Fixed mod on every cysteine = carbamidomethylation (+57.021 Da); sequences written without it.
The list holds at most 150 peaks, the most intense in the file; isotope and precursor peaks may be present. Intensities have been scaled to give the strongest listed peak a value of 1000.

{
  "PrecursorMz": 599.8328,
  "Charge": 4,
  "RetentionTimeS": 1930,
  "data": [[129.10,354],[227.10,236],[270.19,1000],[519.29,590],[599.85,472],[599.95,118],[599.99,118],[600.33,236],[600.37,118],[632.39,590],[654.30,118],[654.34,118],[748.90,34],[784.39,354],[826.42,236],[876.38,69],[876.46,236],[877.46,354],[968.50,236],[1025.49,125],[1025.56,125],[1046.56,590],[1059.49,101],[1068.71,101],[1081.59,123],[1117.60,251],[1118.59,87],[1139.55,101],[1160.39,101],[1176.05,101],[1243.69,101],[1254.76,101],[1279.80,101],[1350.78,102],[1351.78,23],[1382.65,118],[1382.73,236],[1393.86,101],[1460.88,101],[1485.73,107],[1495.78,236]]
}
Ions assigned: {"519.29": "y4", "632.39": "y5", "876.46": "y7", "1046.56": "y9", "1117.60": "y10", "270.19": "b3", "1350.78": "b13", "1351.78": "b13 iso1"}
Candidate sequences:
1) GVLIPETKQEALAGLDEIMIQK - strong
Mods: none
Calculated monoisotopic mass: 2395.3032 Da
Mass error: -0.5 ppm
Explained intensity: 39%
Backbone bonds with an ion: 6 of 21
Precursor neutral mass: 2395.302 Da
Residues whose order the peaks leave open: G1-L3, I4-L12, G14-L15, D16-E17, M19-K22

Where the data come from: Recorded for this sample: organism: Schwanniomyces etchellsii; strain: CECT 11406; material: yeast cells. Protein cleavage by trypsin. MS instrument: TripleTOF 6600+.